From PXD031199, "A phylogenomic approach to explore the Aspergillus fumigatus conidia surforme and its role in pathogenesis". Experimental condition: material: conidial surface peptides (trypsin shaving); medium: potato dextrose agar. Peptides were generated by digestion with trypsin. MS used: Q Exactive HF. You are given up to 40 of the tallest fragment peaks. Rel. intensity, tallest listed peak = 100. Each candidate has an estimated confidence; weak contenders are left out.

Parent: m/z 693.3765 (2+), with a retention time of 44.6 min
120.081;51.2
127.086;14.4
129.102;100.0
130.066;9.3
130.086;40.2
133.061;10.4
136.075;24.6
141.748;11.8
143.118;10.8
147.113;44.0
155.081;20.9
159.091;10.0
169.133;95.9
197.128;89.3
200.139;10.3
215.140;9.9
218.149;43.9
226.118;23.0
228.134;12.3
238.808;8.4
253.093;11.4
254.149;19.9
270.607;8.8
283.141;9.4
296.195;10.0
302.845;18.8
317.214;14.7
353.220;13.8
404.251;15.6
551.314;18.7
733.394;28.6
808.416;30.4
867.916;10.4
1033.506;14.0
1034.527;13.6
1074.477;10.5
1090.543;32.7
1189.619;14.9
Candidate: VPVGPQGAEFSVAK
How sure: confident, 99%
Competing matches: none
Mods: none; Elemental formula: C63H100N16O19; Mass error: +2.4 ppm; Intensity explained: 79%; Bond coverage: 9 of 13; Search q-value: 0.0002; Observed mass: 1384.738 Da; Stretches of unproven order: V1-P2, P5-Q6, G7-E9
Matched peaks: [(120.081, "imm. F"), (127.086, "internal GP-CO"), (129.102, "y1-H2O"), (130.086, "y1-NH3"), (147.113, "y1"), (155.081, "internal GP"), (169.133, "a2"), (197.128, "b2"), (200.139, "y2-H2O"), (218.149, "y2"), (226.118, "internal PQ"), (254.149, "internal PVG"), (283.141, "internal GPQ"), (296.195, "b3"), (317.214, "y3"), (353.220, "b4"), (404.251, "y4"), (551.314, "y5"), (733.394, "y7-H2O"), (808.416, "y8"), (1090.543, "y11"), (1189.619, "y12")]